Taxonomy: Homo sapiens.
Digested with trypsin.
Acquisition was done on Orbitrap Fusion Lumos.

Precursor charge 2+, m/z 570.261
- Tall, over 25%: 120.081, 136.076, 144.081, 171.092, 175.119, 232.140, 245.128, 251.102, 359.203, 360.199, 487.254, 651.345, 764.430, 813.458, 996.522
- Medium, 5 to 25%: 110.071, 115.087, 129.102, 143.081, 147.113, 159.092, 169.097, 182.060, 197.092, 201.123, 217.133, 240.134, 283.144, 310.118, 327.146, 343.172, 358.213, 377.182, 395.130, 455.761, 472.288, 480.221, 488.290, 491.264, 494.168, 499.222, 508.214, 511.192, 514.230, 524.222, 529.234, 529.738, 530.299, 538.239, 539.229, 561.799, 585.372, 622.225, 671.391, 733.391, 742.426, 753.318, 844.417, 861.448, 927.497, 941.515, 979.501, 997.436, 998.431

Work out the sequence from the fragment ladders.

Precursor (2+) at m/z 570.261: neutral mass 1138.507 Da.

The y ladder begins at 19.018 (water plus a proton) and is read from the C-terminus:
y1 175.119: +156.101 = R
y2 232.140: +57.021 = G
y3 360.199: +128.059 = Q
y4 511.192: +150.993 = C(+47.98)
y6 753.318: +242.126 = tentatively E + L/I, or K + N, order unknown
y8 997.436: +244.118 = tentatively F + P, or L/I + M, order unknown
Beyond the last y ion, up to the whole peptide (MH+): 142.08 = perhaps A + A

b ions, from the N-terminus, starting at a proton (1.007):
b2 143.081: +142.074 = perhaps A + A
b3 240.134: +97.053 = P

Given the precursor mass, the b ion at 240.134 and the y ion at 753.318 break bonds that are 147.07 apart: F

These steps get as far as <142.074>PF<242.126>C(+47.98)QGR, leaving the gaps open.

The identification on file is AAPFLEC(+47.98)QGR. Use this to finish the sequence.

AA accounts for the 142.074 gap (calc. 142.074).
LE accounts for the 242.126 gap (calc. 242.127).
Calculated mass 1138.508 Da; observed 1138.507 Da.

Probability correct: 90%
Assigned peaks: 115.09 = a2, 120.08 = imm F, 143.08 = b2, 175.12 = y1, 232.14 = y2, 240.13 = b3, 343.17 = y3-NH3, 358.21 = internal PFL, 360.20 = y3, 487.25 = internal PFLE, 494.17 = y4-NH3, 499.22 = y8 2+, 511.19 = y4, 622.23 = y5-H2O, 753.32 = y6, 997.44 = y8, 998.43 = y8 iso1